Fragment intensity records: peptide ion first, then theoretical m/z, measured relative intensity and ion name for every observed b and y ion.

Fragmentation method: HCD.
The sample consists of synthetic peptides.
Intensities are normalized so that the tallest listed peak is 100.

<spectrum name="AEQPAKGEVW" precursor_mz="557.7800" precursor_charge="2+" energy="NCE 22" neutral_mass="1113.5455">
<mz>201.09 205.10 304.17 329.15 393.71 406.20 455.74 457.74 490.23 497.24 522.26 618.32 625.33 689.36 786.41 811.39 910.46 914.47</mz>
<intensity>30 62 11 47 2 2 4 22 2 2 2 3 1 2 100 13 50 10</intensity>
<annotation>"b2" "y1" "y2" "b3" "y7^2" "b8^2" "b9^2" "y8^2" "y4" "b5" "y9^2" "y5" "b6" "y6" "y7" "b8" "b9" "y8"</annotation>
</spectrum>

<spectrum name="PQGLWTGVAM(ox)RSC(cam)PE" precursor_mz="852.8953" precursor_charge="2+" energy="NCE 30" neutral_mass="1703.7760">
<mz>148.06 226.12 245.11 283.14 396.22 405.14 582.30 648.28 683.35 730.84 779.37 804.37 839.44 866.35 910.48 965.42 1022.44 1123.49 1309.57 1422.65 1460.68 1479.67</mz>
<intensity>8 100 64 88 80 10 22 9 14 19 9 5 4 34 5 9 59 65 54 5 7 33</intensity>
<annotation>"y1" "b2" "y2" "b3" "b4" "y3" "b5" "y5" "b6" "b13^2" "b14^2" "y14^2" "b8" "y7" "b9" "y8" "y9" "y10" "y11" "y12" "b13" "y13"</annotation>
</spectrum>

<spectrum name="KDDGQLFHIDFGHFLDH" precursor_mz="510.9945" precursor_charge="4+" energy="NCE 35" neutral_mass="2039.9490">
<mz>156.08 244.13 266.13 271.10 272.62 334.66 359.16 363.17 384.19 413.20 436.71 462.22 471.23 494.22 499.91 504.24 531.26 544.24 550.76 553.26 561.61 585.28 599.95 619.29 629.30 638.29 657.32 658.82 668.32 687.33 692.83 725.34 749.37 755.86 804.39 841.91 872.40 899.42 941.45 987.43 1100.52 1237.57</mz>
<intensity>100 9 2 50 2 36 3 11 30 22 33 9 11 16 2 5 58 22 22 2 9 12 9 55 5 17 17 3 8 12 25 14 17 3 12 9 9 9 3 20 14 3</intensity>
<annotation>"y1" "b2" "y4^2" "y2" "b5^2" "y5^2" "b3" "y6^2" "y3" "y10^3" "y7^2" "y11^3" "b8^2" "y8^2" "y12^3" "b13^3" "y4" "b5" "y9^2" "b14^3" "y14^3" "b10^2" "y15^3" "y10^2" "b16^3" "y16^3" "b6" "b11^2" "y5" "b12^2" "y11^2" "y6" "y12^2" "b13^2" "b7" "y14^2" "y7" "y15^2" "b8" "y8" "y9" "y10"</annotation>
</spectrum>

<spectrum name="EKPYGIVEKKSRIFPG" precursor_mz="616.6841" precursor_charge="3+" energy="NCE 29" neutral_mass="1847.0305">
<mz>173.09 258.14 320.16 466.79 531.31 580.84 665.90 676.38 747.43 787.43 795.95 804.47 838.48 932.57 1061.61 1160.68</mz>
<intensity>13 2 2 4 11 2 8 4 8 4 100 5 1 3 4 3</intensity>
<annotation>"y2" "b2" "y3" "y8^2" "y9^2" "y10^2" "y12^2" "y6" "y13^2" "b7" "y14^2" "y7" "b14^2" "y8" "y9" "y10"</annotation>
</spectrum>

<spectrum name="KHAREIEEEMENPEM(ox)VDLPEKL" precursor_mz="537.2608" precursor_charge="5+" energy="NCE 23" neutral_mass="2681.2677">
<mz>132.10 243.65 260.20 300.19 374.86 389.24 432.74 461.55 486.29 497.26 499.56 561.78 574.93 593.80 599.38 623.94 627.30 650.83 656.96 691.82 695.31 714.40 748.84 813.47 861.89 935.41 1042.46</mz>
<intensity>5 40 12 3 3 5 2 9 100 7 7 54 6 34 14 20 38 10 2 43 10 6 42 2 12 6 3</intensity>
<annotation>"y1" "y4^2" "y2" "y5^2" "b9^3" "y3" "b7^2" "b11^3" "y4" "b8^2" "b12^3" "b9^2" "b14^3" "y10^2" "y5" "b15^3" "b10^2" "y11^2" "b16^3" "b11^2" "b17^3" "y6" "b12^2" "y7" "b14^2" "b15^2" "b17^2"</annotation>
</spectrum>